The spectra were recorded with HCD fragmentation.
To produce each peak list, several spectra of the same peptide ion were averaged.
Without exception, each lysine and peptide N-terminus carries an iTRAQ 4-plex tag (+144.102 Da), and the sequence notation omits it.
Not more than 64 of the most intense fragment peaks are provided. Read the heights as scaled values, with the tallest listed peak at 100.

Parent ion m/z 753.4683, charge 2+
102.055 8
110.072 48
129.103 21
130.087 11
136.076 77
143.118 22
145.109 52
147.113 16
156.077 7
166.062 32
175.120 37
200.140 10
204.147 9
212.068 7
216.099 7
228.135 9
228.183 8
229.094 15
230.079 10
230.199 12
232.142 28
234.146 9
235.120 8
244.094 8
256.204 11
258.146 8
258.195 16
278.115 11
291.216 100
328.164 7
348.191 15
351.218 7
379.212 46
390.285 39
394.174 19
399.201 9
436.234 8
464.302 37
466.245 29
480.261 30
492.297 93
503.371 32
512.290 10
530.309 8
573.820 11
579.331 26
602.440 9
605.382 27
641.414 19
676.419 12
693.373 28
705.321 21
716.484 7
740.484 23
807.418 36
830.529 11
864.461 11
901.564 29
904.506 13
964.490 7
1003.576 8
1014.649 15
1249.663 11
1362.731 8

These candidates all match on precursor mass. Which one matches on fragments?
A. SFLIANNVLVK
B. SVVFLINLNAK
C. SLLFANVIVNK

Candidate A.

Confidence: high
Annotated peaks:
145.109: tag ion
204.147: a1
232.142: b1
291.216: y1
328.164: int NNV
351.218: a2
379.212: b2
390.285: y2
399.201: int ANNV
464.302: a3
492.297: b3
503.371: y3
602.440: y4
605.382: b4
676.419: b5
716.484: y5
830.529: y6
901.564: y7
904.506: b7
1003.576: b8
1014.649: y8